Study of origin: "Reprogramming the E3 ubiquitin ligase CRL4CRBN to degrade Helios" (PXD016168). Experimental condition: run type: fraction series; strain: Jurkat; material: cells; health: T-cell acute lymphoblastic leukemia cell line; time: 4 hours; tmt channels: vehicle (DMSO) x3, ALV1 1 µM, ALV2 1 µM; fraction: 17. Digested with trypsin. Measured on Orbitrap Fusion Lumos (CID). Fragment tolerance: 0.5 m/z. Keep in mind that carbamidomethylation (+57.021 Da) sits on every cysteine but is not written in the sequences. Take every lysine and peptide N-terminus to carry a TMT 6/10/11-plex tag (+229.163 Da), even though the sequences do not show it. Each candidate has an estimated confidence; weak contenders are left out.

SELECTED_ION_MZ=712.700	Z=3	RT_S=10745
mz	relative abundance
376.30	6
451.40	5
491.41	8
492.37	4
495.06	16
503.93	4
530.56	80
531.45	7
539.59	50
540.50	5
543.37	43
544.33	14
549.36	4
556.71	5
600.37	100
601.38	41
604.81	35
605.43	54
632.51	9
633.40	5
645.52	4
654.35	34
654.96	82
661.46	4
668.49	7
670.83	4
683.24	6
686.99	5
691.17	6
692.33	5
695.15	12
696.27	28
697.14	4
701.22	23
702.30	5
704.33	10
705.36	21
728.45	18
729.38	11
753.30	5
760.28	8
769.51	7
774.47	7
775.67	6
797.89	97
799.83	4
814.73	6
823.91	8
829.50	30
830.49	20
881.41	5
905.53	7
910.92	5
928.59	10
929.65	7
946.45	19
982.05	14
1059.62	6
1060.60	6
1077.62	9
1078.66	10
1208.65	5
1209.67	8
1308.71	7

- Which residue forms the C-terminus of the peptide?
  Arginine (R).

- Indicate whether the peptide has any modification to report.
  Modifications to report: none.

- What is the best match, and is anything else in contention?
  ACLSLMTAMVTQGPEAAR (0.99)

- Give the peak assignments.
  [(530.56, "y10++"), (539.59, "b8++"), (543.37, "y5"), (544.33, "y5 isotope"), (600.37, "y6"), (601.38, "y6 isotope"), (604.81, "b9++"), (645.52, "b10-H2O++"), (654.35, "b10++"), (661.46, "b4"), (705.36, "b11++"), (728.45, "y7"), (729.38, "y7 isotope"), (774.47, "b5"), (797.89, "b13++"), (829.50, "y8"), (830.49, "y8 isotope"), (905.53, "b6"), (928.59, "y9"), (929.65, "y9 isotope"), (946.45, "b16++"), (1077.62, "b8"), (1208.65, "b9")]

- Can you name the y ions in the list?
  y5, y6, y7, y8, y9 and y10.

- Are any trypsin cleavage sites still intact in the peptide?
  No site was missed.

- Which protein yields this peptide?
  Nucleolar pre-ribosomal-associated protein 1 (URB1, O60287), residues 149 to 166.